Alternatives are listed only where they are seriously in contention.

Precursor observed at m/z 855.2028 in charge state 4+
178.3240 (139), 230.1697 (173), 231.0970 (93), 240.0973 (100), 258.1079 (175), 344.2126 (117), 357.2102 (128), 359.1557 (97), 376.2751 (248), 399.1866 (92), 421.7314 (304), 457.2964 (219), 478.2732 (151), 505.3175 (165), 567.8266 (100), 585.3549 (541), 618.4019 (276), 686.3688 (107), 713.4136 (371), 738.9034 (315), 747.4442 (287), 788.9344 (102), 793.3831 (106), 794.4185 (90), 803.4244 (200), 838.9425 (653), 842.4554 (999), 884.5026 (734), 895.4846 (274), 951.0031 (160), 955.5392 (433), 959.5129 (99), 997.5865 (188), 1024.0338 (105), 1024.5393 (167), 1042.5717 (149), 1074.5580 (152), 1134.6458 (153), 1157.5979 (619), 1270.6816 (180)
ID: [+229.1629]-NLQQEISDLTEQIAEGGK[+100.0160]HIHELEK[+229.1629]
ID confidence: 0.90
PTMs: a TMT 6/10/11-plex tag on the N-terminus, succinylation on K18 and a TMT 6/10/11-plex tag on K25
Formula: C142[13C]8H243N37[15N]2O51
Calculated mass: 3416.7829 Da
Error: -0.2 ppm
Share of listed intensity explained: 88%
Bonds covered: 22 of 24
Neutral mass: 3416.782 Da
Ion assignments:
* 230.1697 = intact tag
* 231.0970 = internal-TE
* 240.0973 = internal-QE-H2O
* 258.1079 = internal-QE
* 344.2126 = b1
* 359.1557 = internal-TEQ
* 376.2751 = y1
* 457.2964 = b2
* 505.3175 = y2
* 567.8266 = y7^2
* 585.3549 = b3
* 618.4019 = y3
* 713.4136 = b4
* 738.9034 = y10^2
* 747.4442 = y4
* 794.4185 = y11-H2O^2
* 803.4244 = y11^2
* 838.9425 = y12^2
* 842.4554 = b5
* 884.5026 = y5
* 895.4846 = y13^2
* 951.0031 = y14-NH3^2
* 955.5392 = b6
* 959.5129 = y14^2
* 997.5865 = y6
* 1024.0338 = y15^2
* 1024.5393 = y15^2 iso1
* 1042.5717 = b7
* 1074.5580 = y16^2
* 1134.6458 = y7
* 1157.5979 = b8
* 1270.6816 = b9

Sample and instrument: Sample origin: Mus musculus. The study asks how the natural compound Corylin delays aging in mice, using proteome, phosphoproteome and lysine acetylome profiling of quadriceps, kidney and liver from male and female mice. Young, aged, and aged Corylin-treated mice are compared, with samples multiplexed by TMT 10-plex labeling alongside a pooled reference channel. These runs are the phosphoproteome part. Conditions of this sample: strain: C57BL/6J; material: quadriceps muscle; extract: TiO2 phosphopeptide enrichment (acetyl-lysine flow-through); sex: female; mixed groups: young, aged, aged + Corylin, pooled reference. Protein digestion was performed with trypsin. For these measurements the instrument was Orbitrap Fusion Lumos.